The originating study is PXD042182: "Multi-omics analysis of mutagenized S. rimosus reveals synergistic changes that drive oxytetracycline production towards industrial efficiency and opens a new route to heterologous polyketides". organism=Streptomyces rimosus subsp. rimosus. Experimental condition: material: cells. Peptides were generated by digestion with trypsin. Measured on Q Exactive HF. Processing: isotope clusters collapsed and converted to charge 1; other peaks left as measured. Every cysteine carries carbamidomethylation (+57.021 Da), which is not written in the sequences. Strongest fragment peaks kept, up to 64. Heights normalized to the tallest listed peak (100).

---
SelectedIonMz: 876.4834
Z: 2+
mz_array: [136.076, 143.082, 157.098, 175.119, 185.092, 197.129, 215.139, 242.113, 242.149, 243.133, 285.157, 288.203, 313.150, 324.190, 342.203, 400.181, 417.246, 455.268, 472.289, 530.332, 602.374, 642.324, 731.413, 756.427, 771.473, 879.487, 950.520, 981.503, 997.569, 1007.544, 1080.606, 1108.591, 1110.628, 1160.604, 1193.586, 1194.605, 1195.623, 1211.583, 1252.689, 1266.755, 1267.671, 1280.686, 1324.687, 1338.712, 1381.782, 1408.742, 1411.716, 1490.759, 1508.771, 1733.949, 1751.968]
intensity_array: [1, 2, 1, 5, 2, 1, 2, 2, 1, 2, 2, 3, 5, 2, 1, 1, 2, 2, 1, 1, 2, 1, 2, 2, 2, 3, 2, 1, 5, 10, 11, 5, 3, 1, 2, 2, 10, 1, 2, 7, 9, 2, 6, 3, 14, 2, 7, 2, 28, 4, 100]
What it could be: {"LAADDRLPELSVPSLR": 0.90}
Formula: C76H130N22O25; Calculated monoisotopic mass: 1750.9577 Da; Backbone bonds with an ion: 8 of 15; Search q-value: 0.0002; Source protein: Long-chain-fatty-acid--CoA ligase (lcfB1, A0ABY3YSN3); Protein's organism: Streptomyces rimosus; Neutral mass: 1750.952 Da; Order not shown by the fragments: L1-D4, P8-E9, L10-V12, P13-S14
Peak identities:
- 175.119: y1
- 288.203: y2
- 472.289: y4
- 771.473: y7
- 997.569: y9
- 1266.755: y11
- 1381.782: y12
- 642.324: b6
- 981.503: b9
- 1280.686: b12
- 1252.689: a12
- 1751.968: precursor